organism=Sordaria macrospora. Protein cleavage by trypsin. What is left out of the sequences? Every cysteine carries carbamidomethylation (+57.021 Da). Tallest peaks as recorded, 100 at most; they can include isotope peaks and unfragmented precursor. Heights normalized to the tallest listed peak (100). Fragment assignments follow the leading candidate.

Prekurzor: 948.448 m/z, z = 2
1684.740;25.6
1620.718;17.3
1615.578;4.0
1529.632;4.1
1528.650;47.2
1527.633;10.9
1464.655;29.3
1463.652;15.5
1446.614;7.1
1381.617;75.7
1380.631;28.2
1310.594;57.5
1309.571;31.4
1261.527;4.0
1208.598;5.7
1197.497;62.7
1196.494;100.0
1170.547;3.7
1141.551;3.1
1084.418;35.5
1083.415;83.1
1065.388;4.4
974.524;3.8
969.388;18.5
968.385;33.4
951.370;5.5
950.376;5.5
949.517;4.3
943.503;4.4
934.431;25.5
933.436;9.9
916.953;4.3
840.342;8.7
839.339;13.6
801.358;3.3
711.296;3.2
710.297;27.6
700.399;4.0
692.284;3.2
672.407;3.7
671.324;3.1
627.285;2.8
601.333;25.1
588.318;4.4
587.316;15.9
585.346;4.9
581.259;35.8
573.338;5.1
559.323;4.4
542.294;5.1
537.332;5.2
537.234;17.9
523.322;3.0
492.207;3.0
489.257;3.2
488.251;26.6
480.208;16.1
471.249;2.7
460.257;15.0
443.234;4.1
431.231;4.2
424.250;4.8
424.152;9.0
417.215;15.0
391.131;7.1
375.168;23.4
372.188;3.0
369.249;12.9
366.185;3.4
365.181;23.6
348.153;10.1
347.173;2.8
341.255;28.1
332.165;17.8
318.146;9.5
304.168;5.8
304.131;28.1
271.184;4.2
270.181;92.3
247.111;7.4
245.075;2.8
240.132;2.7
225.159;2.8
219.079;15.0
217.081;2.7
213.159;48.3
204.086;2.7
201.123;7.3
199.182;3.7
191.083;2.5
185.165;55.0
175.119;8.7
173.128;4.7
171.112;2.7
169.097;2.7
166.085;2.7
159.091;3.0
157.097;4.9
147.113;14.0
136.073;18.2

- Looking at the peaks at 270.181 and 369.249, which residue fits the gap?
  Gap 99.068: valine (V), residue mass 99.068.

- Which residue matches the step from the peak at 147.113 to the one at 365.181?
  Subtraction gives 218.068, which matches the residue mass of tryptophan (W) with dioxidation (218.069).

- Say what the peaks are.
  m/z 147.113: y(1)
m/z 365.181: y(2)
m/z 480.208: y(3)
m/z 581.259: y(4)
m/z 710.297: y(5)
m/z 839.339: y(6)
m/z 968.385: y(7)
m/z 1083.415: y(8)
m/z 1196.494: y(9)
m/z 1309.571: y(10)
m/z 213.159: b(2)
m/z 270.181: b(3)
m/z 369.249: b(4)
m/z 587.316: b(6)
m/z 700.399: b(7)
m/z 347.173: y(2)-H2O
m/z 348.153: y(2)-NH3
m/z 692.284: y(5)-H2O
m/z 950.376: y(7)-H2O
m/z 1463.652: y(12)-CH4SO
m/z 523.322: b(6)-CH4SO
m/z 185.165: a(2)
m/z 341.255: a(4)
m/z 559.323: a(6)
m/z 672.407: a(7)
m/z 157.097: internal-GV
m/z 171.112: internal-LG
m/z 191.083: internal-M(+15.99)A-CO
m/z 217.081: internal-TD
m/z 219.079: internal-M(+15.99)A
m/z 245.075: internal-DE
m/z 247.111: internal-VM(+15.99)
m/z 304.131: internal-GVM(+15.99)
m/z 318.146: internal-VM(+15.99)A
m/z 332.165: internal-M(+15.99)AL
m/z 375.168: internal-GVM(+15.99)A
m/z 417.215: internal-LGVM(+15.99)
m/z 431.231: internal-VM(+15.99)AL
m/z 159.091: imm(W)
m/z 271.184: b(3) isotope
m/z 366.185: y(2) isotope
m/z 588.318: b(6) isotope
m/z 711.296: y(5) isotope
m/z 840.342: y(6) isotope
m/z 969.388: y(7) isotope
m/z 1084.418: y(8) isotope
m/z 1197.497: y(9) isotope

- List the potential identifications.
  VLGVM(+15.99)ALLDEEETDW(+31.99)K
Chance of being right: 90%

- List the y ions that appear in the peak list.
  y1, y2, y3, y4, y5, y6, y7, y8, y9 and y10.

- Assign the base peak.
  The ion y(9) accounts for m/z 1196.494: the last 9 residues (LDEEETDWK), charge 1+.

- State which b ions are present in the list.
  b2, b3, b4, b6 and b7.